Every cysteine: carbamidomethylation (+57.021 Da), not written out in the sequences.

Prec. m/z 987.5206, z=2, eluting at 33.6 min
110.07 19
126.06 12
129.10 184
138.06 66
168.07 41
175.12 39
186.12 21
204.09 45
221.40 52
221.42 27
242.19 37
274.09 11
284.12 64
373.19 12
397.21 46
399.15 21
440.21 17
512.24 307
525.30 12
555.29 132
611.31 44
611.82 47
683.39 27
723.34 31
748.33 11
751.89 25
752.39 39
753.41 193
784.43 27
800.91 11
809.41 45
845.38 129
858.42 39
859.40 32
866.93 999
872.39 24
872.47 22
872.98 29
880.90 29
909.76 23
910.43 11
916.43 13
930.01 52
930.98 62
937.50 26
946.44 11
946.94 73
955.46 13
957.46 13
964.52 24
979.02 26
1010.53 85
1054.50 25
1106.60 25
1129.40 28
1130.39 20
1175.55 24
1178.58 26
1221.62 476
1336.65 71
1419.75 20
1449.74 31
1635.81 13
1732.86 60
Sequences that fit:
  LKPGEIDPNPETKPARPD, high
Modified residues: none; Formula: C86H140N24O29; Calculated monoisotopic mass: 1973.0218 Da; Precursor mass error: +2.5 ppm; Intensity explained: 69%; Bond coverage: 11 of 17; Protein match: Cell division cycle 5-like protein (CDC5L, Q99459); Position in protein: 123-140; Taxon: Homo sapiens
Peak labels:
110.07 19 unknown
126.06 12 unknown
129.10 184 unknown
138.06 66 unknown
168.07 41 unknown
175.12 39 unknown
186.12 21 unknown
204.09 45 unknown
221.40 52 unknown
221.42 27 unknown
242.19 37 b(2)
274.09 11 unknown
284.12 64 int(PGE)
373.19 12 unknown
397.21 46 int(PGEI)
399.15 21 unknown
440.21 17 int(IDPN)
512.24 307 int(PGEID)
525.30 12 b(5)
555.29 132 y(5)
611.31 44 y(11)++
611.82 47 y(11)++ M+1
683.39 27 y(6)
723.34 31 unknown
748.33 11 unknown
751.89 25 unknown
752.39 39 unknown
753.41 193 b(7)
784.43 27 y(7)
800.91 11 unknown
809.41 45 unknown
845.38 129 unknown
858.42 39 y(16)-NH3++
859.40 32 unknown
866.93 999 y(16)++
872.39 24 unknown
872.47 22 b(16)++
872.98 29 b(16)++ M+1
880.90 29 unknown
909.76 23 unknown
910.43 11 unknown
916.43 13 unknown
930.01 52 unknown
930.98 62 y(17)++
937.50 26 unknown
946.44 11 unknown
946.94 73 unknown
955.46 13 unknown
957.46 13 unknown
964.52 24 b(9)
979.02 26 p-NH3++
1010.53 85 y(9)
1054.50 25 unknown
1106.60 25 unknown
1129.40 28 unknown
1130.39 20 unknown
1175.55 24 unknown
1178.58 26 unknown
1221.62 476 y(11)
1336.65 71 y(12)
1419.75 20 b(13)
1449.74 31 y(13)
1635.81 13 y(15)
1732.86 60 y(16)

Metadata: The sample was obtained from Homo sapiens. Sample conditions: material: bladder tissue; method: LC-MS/MS, Q Exactive HF. Frag. method: HCD.